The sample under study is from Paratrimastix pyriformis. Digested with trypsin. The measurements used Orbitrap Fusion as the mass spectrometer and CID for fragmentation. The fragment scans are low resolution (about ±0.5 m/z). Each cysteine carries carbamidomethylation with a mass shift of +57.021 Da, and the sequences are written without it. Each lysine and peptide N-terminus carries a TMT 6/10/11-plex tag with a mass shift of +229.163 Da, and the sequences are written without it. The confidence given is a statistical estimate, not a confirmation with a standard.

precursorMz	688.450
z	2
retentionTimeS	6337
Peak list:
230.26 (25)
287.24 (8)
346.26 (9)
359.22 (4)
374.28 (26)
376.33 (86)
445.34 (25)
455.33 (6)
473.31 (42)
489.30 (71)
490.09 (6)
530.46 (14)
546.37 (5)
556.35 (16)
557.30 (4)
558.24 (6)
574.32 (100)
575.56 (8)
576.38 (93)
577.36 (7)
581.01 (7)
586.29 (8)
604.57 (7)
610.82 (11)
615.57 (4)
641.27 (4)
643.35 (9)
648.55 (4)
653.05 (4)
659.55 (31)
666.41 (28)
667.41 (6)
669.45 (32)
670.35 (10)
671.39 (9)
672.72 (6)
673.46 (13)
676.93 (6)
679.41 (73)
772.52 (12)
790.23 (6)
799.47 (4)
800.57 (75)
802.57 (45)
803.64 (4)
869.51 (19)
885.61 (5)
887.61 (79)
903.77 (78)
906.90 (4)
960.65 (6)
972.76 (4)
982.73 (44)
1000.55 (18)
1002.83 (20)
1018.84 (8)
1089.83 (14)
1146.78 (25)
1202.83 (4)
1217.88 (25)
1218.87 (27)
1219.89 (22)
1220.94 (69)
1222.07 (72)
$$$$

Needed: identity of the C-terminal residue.
Lysine (K).

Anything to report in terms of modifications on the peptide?
None.

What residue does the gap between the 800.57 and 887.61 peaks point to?
The distance between the peaks is 87.04, which fits the residue mass of serine (S), 87.03.

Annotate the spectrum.
| m/z | ion |
|---|---|
| 376.33 | y1 |
| 489.30 | y2 |
| 576.38 | y3 |
| 802.57 | y5 |
| 903.77 | y6 |
| 1002.83 | y7 |
| 1089.83 | y8 |
| 287.24 | b1 |
| 374.28 | b2 |
| 473.31 | b3 |
| 574.32 | b4 |
| 800.57 | b6 |
| 887.61 | b7 |
| 1000.55 | b8 |
| 359.22 | y1-NH3 |
| 885.61 | y6-H2O |
| 455.33 | b3-H2O |
| 556.35 | b4-H2O |
| 669.45 | b5-H2O |
| 869.51 | b7-H2O |
| 982.73 | b8-H2O |
| 346.26 | a2 |
| 445.34 | a3 |
| 546.37 | a4 |
| 772.52 | a6 |
| 972.76 | a8 |
| 679.41 | precursor-H2O++ |
| 557.30 | b4-H2O M+1 |
| 577.36 | y3 M+1 |
| 670.35 | b5-H2O M+1 |
| 803.64 | y5 M+1 |

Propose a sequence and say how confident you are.
GSVTILSIK
Match confidence: 99%
Competing matches: nothing close

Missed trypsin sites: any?
Missed sites: 0.

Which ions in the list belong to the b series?
b1, b2, b3, b4, b6, b7 and b8.

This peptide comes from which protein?
DNA polymerase (PAPYR_2300, A0ABQ8UT51), residues 130 to 138.

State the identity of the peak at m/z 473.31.
At m/z 473.31: b3, corresponding to the first 3 residues (GSV), charge 1+.